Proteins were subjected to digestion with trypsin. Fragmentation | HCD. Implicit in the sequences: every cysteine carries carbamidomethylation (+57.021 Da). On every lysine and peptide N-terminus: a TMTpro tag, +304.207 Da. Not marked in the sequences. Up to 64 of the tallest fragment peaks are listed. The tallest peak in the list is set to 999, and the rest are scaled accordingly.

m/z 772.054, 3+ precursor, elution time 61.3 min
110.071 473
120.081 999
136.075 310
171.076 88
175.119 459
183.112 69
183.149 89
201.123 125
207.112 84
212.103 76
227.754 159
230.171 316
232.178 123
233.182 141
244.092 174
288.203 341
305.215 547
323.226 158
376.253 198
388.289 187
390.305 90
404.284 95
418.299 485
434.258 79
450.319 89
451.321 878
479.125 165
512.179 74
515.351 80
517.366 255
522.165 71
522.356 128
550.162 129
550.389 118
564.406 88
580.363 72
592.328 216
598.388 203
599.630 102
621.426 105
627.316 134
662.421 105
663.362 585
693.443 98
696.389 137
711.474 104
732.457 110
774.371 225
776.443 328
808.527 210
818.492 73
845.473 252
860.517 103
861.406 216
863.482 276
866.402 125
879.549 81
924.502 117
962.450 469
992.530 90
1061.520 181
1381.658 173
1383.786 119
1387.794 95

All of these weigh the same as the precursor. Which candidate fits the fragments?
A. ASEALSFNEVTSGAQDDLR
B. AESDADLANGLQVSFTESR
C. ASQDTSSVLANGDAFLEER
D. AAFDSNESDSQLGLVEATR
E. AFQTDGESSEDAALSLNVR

A. Matched b and y ions by option: 11 for A, 3 for B, 2 for C, 2 for D and 2 for E.

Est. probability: 99%
Annotated peaks:
- 175.119: y1
- 288.203: y2
- 774.371: y7
- 861.406: y8
- 962.450: y9
- 1061.520: y10
- 376.253: b1
- 592.328: b3
- 663.362: b4
- 776.443: b5
- 863.482: b6
- 845.473: b6-18
- 992.530: b7-18
- 120.081: F immonium
- 305.215: tag ion